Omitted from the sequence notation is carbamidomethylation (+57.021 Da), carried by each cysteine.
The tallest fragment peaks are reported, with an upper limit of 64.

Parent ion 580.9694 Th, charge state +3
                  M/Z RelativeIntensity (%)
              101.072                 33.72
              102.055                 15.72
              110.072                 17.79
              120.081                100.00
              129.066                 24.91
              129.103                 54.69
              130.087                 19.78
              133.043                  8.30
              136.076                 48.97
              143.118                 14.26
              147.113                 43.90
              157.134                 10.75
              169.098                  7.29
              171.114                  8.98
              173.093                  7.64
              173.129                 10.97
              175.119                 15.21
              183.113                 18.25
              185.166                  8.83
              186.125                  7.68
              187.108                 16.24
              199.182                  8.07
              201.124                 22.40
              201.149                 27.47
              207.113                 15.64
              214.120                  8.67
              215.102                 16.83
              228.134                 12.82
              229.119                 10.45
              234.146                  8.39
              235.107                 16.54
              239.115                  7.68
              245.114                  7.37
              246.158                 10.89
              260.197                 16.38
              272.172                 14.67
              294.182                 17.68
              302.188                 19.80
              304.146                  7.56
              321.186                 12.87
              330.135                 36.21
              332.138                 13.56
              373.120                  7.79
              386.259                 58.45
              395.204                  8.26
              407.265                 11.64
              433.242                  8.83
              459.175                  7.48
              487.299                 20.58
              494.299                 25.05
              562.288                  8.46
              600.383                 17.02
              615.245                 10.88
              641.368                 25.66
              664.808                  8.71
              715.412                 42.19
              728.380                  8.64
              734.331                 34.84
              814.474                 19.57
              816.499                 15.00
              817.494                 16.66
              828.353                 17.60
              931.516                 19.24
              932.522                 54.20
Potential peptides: {"CPDIEVNVVDISKPR": "strong, 90%"}
Chemical formula: C74H125N21O25S
Calculated mass: 1739.8876 Da
Precursor mass error: -0.7 ppm
Share of listed intensity explained: 15%
Backbone bonds with an ion: 9 of 14
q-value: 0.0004
Precursor neutral mass: 1739.886 Da
Residues the ladder does not order: C1-D3, I4-E5, V6-N7, S12-K13
Peak labels: {"immonium E": 102.055, "a1": 133.043, "y1": 175.119, "y2": 272.172, "b3": 373.120, "y4": 487.299, "y5": 600.383, "b5": 615.245, "y6": 715.412, "y7": 814.474, "b7": 828.353}

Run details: Taxonomy: Marchantia polymorpha. Protease: trypsin. Fragmentation was carried out by HCD, with Q Exactive as the instrument.